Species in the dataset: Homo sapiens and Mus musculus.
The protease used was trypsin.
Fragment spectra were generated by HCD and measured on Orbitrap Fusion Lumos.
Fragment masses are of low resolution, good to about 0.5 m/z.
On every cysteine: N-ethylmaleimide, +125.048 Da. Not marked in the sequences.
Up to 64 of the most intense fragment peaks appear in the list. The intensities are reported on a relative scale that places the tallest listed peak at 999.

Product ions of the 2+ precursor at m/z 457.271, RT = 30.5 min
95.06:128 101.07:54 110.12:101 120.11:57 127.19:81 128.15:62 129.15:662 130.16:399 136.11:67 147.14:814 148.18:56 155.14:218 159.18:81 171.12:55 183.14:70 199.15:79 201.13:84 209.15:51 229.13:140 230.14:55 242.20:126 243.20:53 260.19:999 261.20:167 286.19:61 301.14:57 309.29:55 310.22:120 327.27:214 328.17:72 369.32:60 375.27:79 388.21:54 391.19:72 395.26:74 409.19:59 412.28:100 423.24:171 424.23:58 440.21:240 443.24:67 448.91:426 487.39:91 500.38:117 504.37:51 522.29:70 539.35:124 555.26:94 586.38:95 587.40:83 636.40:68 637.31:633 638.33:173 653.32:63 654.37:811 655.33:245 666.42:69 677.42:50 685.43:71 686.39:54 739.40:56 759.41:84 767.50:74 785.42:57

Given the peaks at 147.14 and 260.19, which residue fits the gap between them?
Peak-to-peak difference 113.05; matches leucine or isoleucine (L/I), residue mass 113.08.

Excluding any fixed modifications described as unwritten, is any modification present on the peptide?
The answer is no.

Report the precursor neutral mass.
912.527 Da, from (m/z − 1.00728) × 2.

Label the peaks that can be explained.
101.07	a1
129.15	y1-H2O
147.14	y1
242.20	y2-H2O
260.19	y2
309.29	b3-H2O
310.22	b3-NH3
327.27	b3
636.40	b6-H2O
637.31	b6-NH3
638.33	b6-NH3 isotope
654.37	b6
655.33	b6 isotope
666.42	y6-H2O
785.42	y7

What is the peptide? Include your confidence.
1) KTPPTELK (prob. 90%)

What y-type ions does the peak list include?
y1, y2 and y7.